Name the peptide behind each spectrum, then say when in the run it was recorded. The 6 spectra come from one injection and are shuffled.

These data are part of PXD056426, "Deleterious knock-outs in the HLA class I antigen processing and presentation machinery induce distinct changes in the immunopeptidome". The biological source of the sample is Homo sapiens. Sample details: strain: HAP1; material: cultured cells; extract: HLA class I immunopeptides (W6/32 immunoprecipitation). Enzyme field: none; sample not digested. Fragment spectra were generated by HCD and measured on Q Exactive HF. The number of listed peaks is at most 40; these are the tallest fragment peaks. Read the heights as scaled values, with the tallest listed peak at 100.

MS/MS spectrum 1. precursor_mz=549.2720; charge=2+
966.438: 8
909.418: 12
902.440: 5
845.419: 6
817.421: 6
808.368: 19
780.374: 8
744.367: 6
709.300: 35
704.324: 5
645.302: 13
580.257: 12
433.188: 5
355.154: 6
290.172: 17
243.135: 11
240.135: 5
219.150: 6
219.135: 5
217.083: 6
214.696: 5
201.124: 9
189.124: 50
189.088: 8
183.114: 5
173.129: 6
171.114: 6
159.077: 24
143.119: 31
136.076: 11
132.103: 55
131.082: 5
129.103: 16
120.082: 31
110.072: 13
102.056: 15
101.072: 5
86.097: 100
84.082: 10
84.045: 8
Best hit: REM(+15.99)FEVTGL
P(correct): 99%
Labelled peaks: immonium E-H2O at 84.05, immonium L/I at 86.10, immonium E at 102.06, immonium F at 120.08, int TG-CO at 131.08, y1 at 132.10, int TG at 159.08, y2-H2O at 171.11, int VT-CO at 173.13, int VT-H2O at 183.11, y2 at 189.12, int VT at 201.12, y3 at 290.17, b5++ at 355.15, b3 at 433.19, b4 at 580.26, b5-CH4SO at 645.30, b5 at 709.30, b6-CH4SO at 744.37, a6 at 780.37, b6 at 808.37, b7-CH4SO at 845.42, b8-CH4SO at 902.44, b7 at 909.42, b8 at 966.44
tR = 73.1 min

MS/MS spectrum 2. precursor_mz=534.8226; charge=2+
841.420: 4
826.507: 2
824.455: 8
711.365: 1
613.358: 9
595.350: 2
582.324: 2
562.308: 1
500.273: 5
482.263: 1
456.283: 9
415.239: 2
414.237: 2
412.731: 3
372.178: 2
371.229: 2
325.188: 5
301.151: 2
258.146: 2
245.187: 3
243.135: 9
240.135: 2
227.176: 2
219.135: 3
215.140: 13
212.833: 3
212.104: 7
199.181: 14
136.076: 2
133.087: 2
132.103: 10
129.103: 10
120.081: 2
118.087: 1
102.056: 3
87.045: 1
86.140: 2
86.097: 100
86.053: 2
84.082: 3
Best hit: LEEKIPNIL
P(correct): 99%
Labelled peaks: immonium K-NH3 at 84.08, immonium L/I at 86.10, immonium E at 102.06, y1 at 132.10, int PN at 212.10, a2 at 215.14, y2-H2O at 227.18, int EK-H2O at 240.14, b2 at 243.14, y2 at 245.19, int EK at 258.15, int IPN at 325.19, int EKI at 371.23, b3 at 372.18, b7++ at 412.73, y4 at 456.28, b4-H2O at 482.26, b4 at 500.27, b5-H2O at 595.35, b5 at 613.36, b7 at 824.46, y7 at 826.51
tR = 88.1 min

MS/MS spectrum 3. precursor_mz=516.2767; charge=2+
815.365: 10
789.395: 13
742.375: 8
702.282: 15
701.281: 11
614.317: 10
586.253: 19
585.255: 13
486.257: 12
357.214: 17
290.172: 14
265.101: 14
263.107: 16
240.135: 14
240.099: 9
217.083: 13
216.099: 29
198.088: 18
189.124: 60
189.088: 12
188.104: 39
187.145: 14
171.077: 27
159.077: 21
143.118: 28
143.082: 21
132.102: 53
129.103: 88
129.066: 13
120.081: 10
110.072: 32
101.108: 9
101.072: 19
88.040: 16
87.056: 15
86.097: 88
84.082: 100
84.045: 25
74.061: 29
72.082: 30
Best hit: KEVEQQTGL
P(correct): 99%
Labelled peaks: immonium V at 72.08, immonium T at 74.06, immonium E-H2O at 84.05, immonium K-NH3 at 84.08, immonium L/I at 86.10, immonium Q at 101.07, a1 at 101.11, y1 at 132.10, y2 at 189.12, b2-H2O at 240.14, y3 at 290.17, b3 at 357.21, b4 at 486.26, b5 at 614.32, b6 at 742.38
tR = 32.5 min

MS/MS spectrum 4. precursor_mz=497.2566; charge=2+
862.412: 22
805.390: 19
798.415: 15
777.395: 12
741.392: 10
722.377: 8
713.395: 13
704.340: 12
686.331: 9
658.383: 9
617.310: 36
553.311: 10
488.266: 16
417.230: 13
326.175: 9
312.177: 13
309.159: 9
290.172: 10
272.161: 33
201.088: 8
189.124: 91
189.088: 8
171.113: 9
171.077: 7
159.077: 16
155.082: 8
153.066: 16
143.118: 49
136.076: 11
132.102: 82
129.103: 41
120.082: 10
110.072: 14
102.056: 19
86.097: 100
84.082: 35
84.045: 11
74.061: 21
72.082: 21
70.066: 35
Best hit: RLM(+15.99)AESTGL
P(correct): 99%
Labelled peaks: immonium T at 74.06, immonium E-H2O at 84.05, immonium L/I at 86.10, immonium E at 102.06, y1 at 132.10, int TG at 159.08, int ST-H2O at 171.08, y2-H2O at 171.11, int ST at 189.09, y2 at 189.12, int AE at 201.09, y3-H2O at 272.16, y3 at 290.17, b5++ at 309.16, b3 at 417.23, b4 at 488.27, b5-CH4SO at 553.31, b5 at 617.31, b6-H2O at 686.33, b6 at 704.34, b7-CH4SO at 741.39, a7 at 777.40, b8-CH4SO at 798.42, b7 at 805.39, b8 at 862.41
tR = 43.3 min

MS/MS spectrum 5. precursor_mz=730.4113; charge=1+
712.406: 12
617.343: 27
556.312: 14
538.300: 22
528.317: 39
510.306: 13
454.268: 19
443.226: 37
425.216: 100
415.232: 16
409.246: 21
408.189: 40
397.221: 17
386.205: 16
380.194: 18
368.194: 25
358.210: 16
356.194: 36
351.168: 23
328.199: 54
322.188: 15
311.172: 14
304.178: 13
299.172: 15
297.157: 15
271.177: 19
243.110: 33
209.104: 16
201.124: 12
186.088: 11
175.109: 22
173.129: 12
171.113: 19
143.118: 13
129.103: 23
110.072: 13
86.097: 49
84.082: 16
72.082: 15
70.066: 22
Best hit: SLGGAGIGV
P(correct): 98%
Labelled peaks: immonium V at 72.08, immonium L/I at 86.10, a2 at 173.13, y2 at 175.11, int GGA at 186.09, b2 at 201.12, int GGAG at 243.11, b4-H2O at 297.16, int LGGA at 299.17, a5 at 358.21, b5-H2O at 368.19, b5 at 386.21, a6 at 415.23, b6-H2O at 425.22, b6 at 443.23, a7 at 528.32, b7-H2O at 538.30, b7 at 556.31, parent-H2O at 712.41
tR = 71.5 min

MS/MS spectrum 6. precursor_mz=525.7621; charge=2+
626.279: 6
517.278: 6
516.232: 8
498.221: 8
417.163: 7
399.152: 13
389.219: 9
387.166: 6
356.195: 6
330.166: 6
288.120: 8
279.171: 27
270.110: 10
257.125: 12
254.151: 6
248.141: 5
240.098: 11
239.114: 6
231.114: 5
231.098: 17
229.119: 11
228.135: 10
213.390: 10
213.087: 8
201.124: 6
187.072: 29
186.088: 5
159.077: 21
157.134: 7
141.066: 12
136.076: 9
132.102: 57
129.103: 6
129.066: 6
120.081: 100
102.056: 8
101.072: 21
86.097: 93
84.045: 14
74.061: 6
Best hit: GETEVQQFL
P(correct): 99%
Labelled peaks: immonium T at 74.06, immonium E-H2O at 84.05, immonium L/I at 86.10, immonium Q at 101.07, immonium E at 102.06, immonium F at 120.08, y1 at 132.10, a2 at 159.08, b2 at 187.07, int EV-CO at 201.12, int ET-H2O at 213.09, int VQ at 228.14, int EV at 229.12, int ET at 231.10, int QQ at 257.13, b3-H2O at 270.11, y2 at 279.17, b3 at 288.12, int TEV at 330.17, int VQQ at 356.20, y3-H2O at 389.22, b4-H2O at 399.15, b4 at 417.16, b5-H2O at 498.22, b5 at 516.23, y4-H2O at 517.28, b6-H2O at 626.28
tR = 87.6 min